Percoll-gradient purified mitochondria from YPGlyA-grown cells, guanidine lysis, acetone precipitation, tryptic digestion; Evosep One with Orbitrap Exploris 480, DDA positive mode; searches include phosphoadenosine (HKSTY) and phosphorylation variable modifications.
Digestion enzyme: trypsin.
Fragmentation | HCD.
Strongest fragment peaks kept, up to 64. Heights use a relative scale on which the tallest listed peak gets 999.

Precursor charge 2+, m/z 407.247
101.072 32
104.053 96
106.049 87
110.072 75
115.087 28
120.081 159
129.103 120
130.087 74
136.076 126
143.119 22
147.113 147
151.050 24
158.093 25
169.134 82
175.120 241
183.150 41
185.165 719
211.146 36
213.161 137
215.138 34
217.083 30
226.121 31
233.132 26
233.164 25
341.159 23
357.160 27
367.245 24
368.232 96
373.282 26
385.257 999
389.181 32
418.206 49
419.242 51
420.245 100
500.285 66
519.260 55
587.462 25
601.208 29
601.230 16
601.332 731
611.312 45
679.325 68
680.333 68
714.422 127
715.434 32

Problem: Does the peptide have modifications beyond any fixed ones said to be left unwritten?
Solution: The answer is no.

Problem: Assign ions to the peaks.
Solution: 158.093 [y1-NH3]; 175.120 [y1]; 183.150 [internal-PI-CO]; 185.165 [a2]; 211.146 [internal-PI]; 213.161 [b2]; 215.138 [internal-IT]; 217.083 [internal-TD]; 367.245 [y3-H2O]; 368.232 [y3-NH3]; 385.257 [y3]; 500.285 [y4]; 601.332 [y5]; 714.422 [y6]

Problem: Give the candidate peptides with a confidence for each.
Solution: VITDPIR [0.99]

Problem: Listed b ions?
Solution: b2.

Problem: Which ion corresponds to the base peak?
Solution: For m/z 385.257, the assignment is y3: the last 3 residues (PIR), charge 1+.